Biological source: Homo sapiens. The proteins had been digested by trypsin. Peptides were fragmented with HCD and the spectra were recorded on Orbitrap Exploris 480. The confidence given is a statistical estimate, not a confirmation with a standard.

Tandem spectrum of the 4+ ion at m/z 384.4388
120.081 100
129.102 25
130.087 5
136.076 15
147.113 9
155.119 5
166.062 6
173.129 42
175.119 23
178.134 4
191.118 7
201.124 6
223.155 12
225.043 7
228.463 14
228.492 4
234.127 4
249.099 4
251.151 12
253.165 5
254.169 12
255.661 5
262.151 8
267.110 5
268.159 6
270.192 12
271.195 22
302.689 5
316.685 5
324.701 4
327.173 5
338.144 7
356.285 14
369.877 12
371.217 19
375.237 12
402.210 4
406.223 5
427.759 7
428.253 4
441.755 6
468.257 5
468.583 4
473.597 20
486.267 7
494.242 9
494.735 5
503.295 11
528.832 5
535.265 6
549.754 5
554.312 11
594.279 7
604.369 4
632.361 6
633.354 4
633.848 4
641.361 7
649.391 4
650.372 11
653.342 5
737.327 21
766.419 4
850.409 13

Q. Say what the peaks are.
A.
175.119,y(1)
406.223,y(3)
535.265,y(4)
737.327,y(6)
850.409,y(7)
494.242,y(8)^2
594.279,y(10)^2
201.124,b(2)
549.754,y(9)-H2O^2
173.129,a(2)
338.144,int AEH
120.081,imm. F

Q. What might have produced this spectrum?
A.
1. TVFAEHISDECKR	99%

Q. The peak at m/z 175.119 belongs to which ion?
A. The ion at m/z 175.119 is y(1), corresponding to the last residue (R), charge 1+.

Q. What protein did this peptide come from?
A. Large ribosomal subunit protein uL3 (RPL3, P39023), residues 104 to 116.

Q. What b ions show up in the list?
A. b2.

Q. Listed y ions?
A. y1, y3, y4, y6, y7, y8 and y10.